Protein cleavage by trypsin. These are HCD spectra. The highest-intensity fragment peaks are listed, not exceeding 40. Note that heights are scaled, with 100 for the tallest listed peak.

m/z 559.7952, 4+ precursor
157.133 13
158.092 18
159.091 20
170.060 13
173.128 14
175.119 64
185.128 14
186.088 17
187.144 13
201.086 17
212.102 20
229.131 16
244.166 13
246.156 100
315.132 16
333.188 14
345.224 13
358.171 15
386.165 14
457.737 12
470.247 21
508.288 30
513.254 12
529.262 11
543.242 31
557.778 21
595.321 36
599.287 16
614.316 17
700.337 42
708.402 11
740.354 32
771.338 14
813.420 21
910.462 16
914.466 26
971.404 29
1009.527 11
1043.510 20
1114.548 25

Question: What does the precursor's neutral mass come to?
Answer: Applying (m/z − 1.00728) × 4 yields 2235.152 Da.

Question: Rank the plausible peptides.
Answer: VKEGDPNLGVIAETLTEHGTR (high)

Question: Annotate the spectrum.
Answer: 157.133 internal IA-CO | 158.092 y1-NH3 | 175.119 y1 | 185.128 internal IA | 201.086 internal AE | 212.102 internal PN | 333.188 y3 | 457.737 y8++ | 470.247 y4 | 513.254 y9-H2O++ | 529.262 b5 | 557.778 y10++ | 599.287 y5 | 614.316 y11++ | 700.337 y6 | 740.354 b7 | 813.420 y7 | 910.462 b9 | 914.466 y8 | 1009.527 b10 | 1043.510 y9 | 1114.548 y10

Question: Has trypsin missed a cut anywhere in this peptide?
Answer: Total missed: 1 (after K2).

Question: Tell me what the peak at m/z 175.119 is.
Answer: The peak at m/z 175.119 is the ion y1, which here means the last residue (R), charge 1+.